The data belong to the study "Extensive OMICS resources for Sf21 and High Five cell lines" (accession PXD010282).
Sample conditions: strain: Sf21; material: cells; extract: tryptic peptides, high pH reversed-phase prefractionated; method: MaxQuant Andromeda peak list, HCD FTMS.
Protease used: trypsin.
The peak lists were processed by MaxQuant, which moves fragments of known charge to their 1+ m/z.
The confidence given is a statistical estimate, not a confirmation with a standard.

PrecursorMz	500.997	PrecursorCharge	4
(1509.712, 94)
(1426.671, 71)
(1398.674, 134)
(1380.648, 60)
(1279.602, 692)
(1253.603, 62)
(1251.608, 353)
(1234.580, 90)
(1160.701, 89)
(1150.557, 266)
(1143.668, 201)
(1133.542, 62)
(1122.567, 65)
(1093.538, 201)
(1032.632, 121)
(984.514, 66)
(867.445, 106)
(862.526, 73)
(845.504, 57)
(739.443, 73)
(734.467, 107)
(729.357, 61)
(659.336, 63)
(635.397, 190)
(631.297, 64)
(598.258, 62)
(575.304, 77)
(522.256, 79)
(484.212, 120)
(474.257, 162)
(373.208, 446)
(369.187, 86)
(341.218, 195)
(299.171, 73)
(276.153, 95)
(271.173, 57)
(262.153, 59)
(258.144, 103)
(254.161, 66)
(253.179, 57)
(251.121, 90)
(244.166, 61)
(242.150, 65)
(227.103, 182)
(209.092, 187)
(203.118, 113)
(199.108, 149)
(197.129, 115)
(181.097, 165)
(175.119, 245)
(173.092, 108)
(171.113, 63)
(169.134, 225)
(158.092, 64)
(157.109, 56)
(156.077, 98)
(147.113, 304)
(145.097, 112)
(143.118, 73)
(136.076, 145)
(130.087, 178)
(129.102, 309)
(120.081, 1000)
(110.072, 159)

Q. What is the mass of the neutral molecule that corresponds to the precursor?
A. 1999.959 Da, where the mass equals 4 times (m/z − 1.00728).

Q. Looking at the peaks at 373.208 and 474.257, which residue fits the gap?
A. The separation is 101.049, consistent with threonine (T) at residue mass 101.048.

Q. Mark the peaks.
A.
147.113	y1
276.153	y2
373.208	y3
474.257	y4
575.304	y5
254.161	b2
369.187	b3
484.212	b4
598.258	b5
867.445	b7
1093.538	b9
1150.557	b10
1279.602	b11
1426.671	b12
129.102	y1-H2O
130.087	y1-NH3
258.144	y2-H2O
1133.542	b10-NH3
631.297	b11-H2O++
1509.712	b13-H2O
1122.567	a10
1251.608	a11
1398.674	a12
171.113	int. TP-CO
181.097	int. TP-H2O
199.108	int. TP
209.092	int. PE-H2O
227.103	int. PE
120.081	immonium F

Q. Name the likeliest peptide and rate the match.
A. RPDDNLRPEGEFTTPEK
Conf.: 99%